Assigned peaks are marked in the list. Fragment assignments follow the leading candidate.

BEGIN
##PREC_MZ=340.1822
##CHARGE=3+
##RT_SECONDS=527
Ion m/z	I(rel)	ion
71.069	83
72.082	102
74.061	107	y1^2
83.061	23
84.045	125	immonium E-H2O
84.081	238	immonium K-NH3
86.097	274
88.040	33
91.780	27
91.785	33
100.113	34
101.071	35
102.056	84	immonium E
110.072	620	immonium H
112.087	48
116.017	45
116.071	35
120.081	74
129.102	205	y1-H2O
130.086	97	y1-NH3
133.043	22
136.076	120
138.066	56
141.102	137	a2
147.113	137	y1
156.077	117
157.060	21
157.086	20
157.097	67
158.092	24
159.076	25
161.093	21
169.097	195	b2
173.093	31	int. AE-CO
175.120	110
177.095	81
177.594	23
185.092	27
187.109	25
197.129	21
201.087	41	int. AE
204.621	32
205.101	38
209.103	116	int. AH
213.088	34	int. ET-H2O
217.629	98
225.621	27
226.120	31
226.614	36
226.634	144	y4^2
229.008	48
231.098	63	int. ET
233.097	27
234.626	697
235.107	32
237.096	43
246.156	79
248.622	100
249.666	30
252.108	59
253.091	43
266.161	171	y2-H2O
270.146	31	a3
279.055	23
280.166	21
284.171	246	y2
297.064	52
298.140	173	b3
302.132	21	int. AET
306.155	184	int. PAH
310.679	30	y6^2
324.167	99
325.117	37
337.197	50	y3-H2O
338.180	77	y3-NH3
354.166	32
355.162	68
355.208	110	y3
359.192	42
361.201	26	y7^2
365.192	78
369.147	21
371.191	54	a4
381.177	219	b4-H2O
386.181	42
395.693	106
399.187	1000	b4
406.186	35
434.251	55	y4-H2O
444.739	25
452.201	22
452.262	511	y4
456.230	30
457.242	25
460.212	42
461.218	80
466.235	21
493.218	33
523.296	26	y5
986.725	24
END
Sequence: PAETPAPAHK
Confidence: 99%
Modified residues: none
Elemental formula: C45H71N13O14
Monoisotopic mass: 1017.5243 Da
Precursor error: +0.4 ppm
Matched intensity: 57%
Measured neutral mass: 1017.525 Da

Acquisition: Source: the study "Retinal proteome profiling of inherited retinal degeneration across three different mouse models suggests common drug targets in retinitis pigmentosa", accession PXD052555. Derived from Mus musculus. Experimental condition: material: retina; genotype: Pde6b rd10 homozygous; health: retinitis pigmentosa model; time: postnatal day 38; setting: dark rearing to postnatal day 28, then cyclic light rearing for 9 days; sex: female. Digestion enzyme: trypsin. MS2 spectra: HCD, acquired on Q Exactive.